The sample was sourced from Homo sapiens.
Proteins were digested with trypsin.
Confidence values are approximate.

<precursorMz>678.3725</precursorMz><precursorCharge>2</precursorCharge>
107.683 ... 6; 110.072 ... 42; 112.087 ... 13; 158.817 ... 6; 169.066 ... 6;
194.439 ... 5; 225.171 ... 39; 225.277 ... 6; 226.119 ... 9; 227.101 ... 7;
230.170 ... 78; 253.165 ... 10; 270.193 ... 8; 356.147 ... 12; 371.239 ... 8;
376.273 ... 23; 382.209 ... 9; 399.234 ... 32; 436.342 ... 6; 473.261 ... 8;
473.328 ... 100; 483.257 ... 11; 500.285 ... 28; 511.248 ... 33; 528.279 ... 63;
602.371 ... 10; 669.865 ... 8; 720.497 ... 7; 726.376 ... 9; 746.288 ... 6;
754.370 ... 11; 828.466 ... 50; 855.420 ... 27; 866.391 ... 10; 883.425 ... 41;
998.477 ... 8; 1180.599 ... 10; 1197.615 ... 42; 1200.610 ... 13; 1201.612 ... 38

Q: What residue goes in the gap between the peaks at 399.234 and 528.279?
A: Observed difference: 129.045. Matching residue: glutamate (E). Residue mass: 129.043.

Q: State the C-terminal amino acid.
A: It is lysine (K).

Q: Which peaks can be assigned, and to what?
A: 376.273 [y1 +K[TMT6plex]] | 473.328 [y2 +P] | 602.371 [y3 +E] | 828.466 [y5 +PE] | 270.193 [b2 +RL] | 399.234 [b3 +E] | 528.279 [b4 +E] | 754.370 [b6 +PE] | 883.425 [b7 +E] | 253.165 [b2-NH3] | 382.209 [b3-NH3] | 511.248 [b4-NH3] | 866.391 [b7-NH3] | 371.239 [a3] | 500.285 [a4] | 726.376 [a6] | 855.420 [a7] | 669.865 [parent-NH3++] | 227.101 [internal EP] | 356.147 [internal EEP] | 112.087 [imm(R-NH3)] | 230.170 [whole tag]

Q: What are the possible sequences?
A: RLEEPEEPK[TMT6plex]
Conf.: confident, 99%
Competing matches: none in contention

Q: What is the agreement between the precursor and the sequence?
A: The m/z calculates to 678.3720, so the error is +0.7 ppm.

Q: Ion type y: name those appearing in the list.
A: y1, y2, y3 and y5.

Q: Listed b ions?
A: b2, b3, b4, b6 and b7.

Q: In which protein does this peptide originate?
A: Eukaryotic translation initiation factor 3 subunit J (EIF3J, O75822), residues 98 to 106.